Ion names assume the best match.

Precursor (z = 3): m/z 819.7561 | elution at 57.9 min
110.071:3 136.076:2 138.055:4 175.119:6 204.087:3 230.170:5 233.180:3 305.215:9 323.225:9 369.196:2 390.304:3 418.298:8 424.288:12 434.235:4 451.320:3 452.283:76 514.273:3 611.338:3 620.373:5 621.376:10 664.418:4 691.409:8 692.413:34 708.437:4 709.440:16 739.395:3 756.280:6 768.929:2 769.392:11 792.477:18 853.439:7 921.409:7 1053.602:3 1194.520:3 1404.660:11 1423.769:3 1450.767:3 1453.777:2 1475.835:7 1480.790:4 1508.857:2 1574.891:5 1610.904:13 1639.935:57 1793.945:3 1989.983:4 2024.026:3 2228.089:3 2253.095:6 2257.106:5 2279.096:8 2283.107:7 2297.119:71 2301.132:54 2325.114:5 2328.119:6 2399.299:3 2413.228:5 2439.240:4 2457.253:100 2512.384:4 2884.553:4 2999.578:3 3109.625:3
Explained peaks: 136.08 is imm. Y; 175.12 is y1; 305.22 is intact tag; 434.24 is y4; 768.93 is b10^2; 921.41 is y8; 1053.60 is b6; 1194.52 is y10; 1404.66 is y12; 1423.77 is b9; 1793.95 is b12; 1989.98 is y17; 2024.03 is b14; 2457.25 is prec
Candidate: (tmtpro)-YSQTLRPIC(cam)LPC(cam)TEGTTR
Reliability: probable, 90%
Mods: a TMTpro tag on the N-terminus, carbamidomethylation on C9 and carbamidomethylation on C12
Chemical formula: C98[13C]7H174N28[15N]2O33S2
Error: -0.5 ppm
Matched intensity: 23%
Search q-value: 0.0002
Order not shown by the fragments: S2-R6, P7-I8, P11-C12, T13-E14, G15-T17

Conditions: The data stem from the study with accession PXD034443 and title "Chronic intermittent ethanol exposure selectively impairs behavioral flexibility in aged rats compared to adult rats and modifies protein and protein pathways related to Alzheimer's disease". Organism: Rattus norvegicus. Proteins were proteolysed with trypsin. Note that the instrument was Q Exactive HF.